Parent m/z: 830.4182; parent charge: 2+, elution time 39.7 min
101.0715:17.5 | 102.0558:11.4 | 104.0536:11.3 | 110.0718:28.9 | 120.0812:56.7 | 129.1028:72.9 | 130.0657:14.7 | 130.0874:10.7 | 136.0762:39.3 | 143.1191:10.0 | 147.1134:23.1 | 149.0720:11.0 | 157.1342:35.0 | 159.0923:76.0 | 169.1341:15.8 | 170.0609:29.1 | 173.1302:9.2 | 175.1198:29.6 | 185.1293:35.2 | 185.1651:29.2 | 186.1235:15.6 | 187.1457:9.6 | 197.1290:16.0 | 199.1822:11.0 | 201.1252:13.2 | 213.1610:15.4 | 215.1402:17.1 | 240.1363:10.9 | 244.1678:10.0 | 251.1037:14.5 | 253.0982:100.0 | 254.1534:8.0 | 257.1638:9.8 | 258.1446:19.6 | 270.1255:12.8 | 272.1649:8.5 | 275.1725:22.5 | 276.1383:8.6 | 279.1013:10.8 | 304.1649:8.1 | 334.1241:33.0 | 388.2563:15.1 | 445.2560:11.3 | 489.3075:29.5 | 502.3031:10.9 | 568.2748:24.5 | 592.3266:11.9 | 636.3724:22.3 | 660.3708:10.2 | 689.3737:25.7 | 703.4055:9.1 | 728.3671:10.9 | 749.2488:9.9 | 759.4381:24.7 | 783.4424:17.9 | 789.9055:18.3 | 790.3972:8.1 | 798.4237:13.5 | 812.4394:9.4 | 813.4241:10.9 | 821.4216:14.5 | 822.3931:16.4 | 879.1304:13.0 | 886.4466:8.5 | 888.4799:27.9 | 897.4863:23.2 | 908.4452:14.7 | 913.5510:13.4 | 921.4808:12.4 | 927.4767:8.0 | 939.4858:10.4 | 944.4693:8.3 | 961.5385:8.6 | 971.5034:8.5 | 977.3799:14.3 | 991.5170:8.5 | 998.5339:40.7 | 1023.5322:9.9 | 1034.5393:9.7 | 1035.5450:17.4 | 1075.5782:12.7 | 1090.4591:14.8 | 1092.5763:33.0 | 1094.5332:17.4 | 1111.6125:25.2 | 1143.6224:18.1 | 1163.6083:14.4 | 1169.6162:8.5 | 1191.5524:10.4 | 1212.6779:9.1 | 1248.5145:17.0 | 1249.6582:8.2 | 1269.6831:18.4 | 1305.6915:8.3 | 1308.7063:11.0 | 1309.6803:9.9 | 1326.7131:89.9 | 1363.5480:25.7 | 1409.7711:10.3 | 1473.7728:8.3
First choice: WM[Oxidation]GGTLTNFFTIQK
Match probability: 0.99
Theoretical neutral mass: 1658.8127 Da
Precursor error: +5.5 ppm
Intensity explained: 37%
Cleavages seen: 12 of 13
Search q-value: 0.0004
Species: Nitratidesulfovibrio vulgaris
Order not shown by the fragments: W1-M2
Peak labels:
m/z 101.0715: immonium Q
m/z 104.0536: immonium M
m/z 120.0812: immonium F
m/z 129.1028: y1-H2O
m/z 130.0874: y1-NH3
m/z 147.1134: y1
m/z 159.0923: immonium W
m/z 257.1638: y2-H2O
m/z 258.1446: y2-NH3
m/z 270.1255: b2-CH4SO
m/z 275.1725: y2
m/z 334.1241: b2
m/z 388.2563: y3
m/z 489.3075: y4
m/z 636.3724: y5
m/z 728.3671: y13-H2O^2+
m/z 783.4424: y6
m/z 821.4216: parent-H2O^2+
m/z 897.4863: y7
m/z 998.5339: y8
m/z 1111.6125: y9
m/z 1212.6779: y10
m/z 1269.6831: y11
m/z 1308.7063: y12-H2O
m/z 1309.6803: y12-NH3
m/z 1326.7131: y12

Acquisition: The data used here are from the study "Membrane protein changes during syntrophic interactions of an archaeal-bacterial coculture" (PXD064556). Species in the dataset: Nitratidesulfovibrio vulgaris str. Hildenborough and Methanococcus maripaludis S2. The protein sample was treated with trypsin for digestion. Mass spectrometer Orbitrap Exploris 480, fragmentation HCD.